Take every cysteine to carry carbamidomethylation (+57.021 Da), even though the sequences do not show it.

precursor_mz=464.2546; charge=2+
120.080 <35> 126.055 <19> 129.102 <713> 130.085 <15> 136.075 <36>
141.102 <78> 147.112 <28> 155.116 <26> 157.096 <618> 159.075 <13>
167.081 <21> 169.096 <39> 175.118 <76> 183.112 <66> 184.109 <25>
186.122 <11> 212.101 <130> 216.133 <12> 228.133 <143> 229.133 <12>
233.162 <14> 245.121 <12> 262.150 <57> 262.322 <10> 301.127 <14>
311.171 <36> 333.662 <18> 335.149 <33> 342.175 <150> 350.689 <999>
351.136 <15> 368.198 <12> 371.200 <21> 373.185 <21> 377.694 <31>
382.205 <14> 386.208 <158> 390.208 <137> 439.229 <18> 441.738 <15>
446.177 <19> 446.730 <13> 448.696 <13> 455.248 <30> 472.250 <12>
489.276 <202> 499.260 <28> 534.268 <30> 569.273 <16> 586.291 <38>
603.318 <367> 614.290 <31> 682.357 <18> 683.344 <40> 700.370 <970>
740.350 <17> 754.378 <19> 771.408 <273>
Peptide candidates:
* GVAPNVQSR: near certain
Elemental formula: C38H66N14O13 | Calculated monoisotopic mass: 926.4934 Da | Source protein: Tubulin--tyrosine ligase-like protein 12 (ttll-12, Q09512) | Species: Caenorhabditis elegans | Precursor neutral mass: 926.495 Da | Residues the ladder does not order: G1-V2
Peak identities:
mz,ion
175.118,y1 +R
262.150,y2 +S
390.208,y3 +Q
489.276,y4 +V
603.318,y5 +N
700.370,y6 +P
350.689,y6++
771.408,y7 +A
386.208,y7++
157.096,b2 +GV
228.133,b3 +A
439.229,b5 +PN
245.121,y2-NH3
373.185,y3-NH3
472.250,y4-NH3
586.291,y5-NH3
682.357,y6-H2O
683.344,y6-NH3
342.175,y6-NH3++
754.378,y7-NH3
377.694,y7-NH3++
129.102,a2
455.248,p-H2O++
141.102,internal-AP-CO
169.096,internal-AP
184.109,internal-PN-CO
212.101,internal-PN
311.171,internal-PNV
382.205,internal-VAPN

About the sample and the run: Taxon: Caenorhabditis elegans. The sample: material: embryos; treatment: heat stress (26 °C); extract: GFP-Trap immunoprecipitation. Digestion protease: trypsin. Spectra were acquired by HCD fragmentation; the instrument was Orbitrap Exploris 480.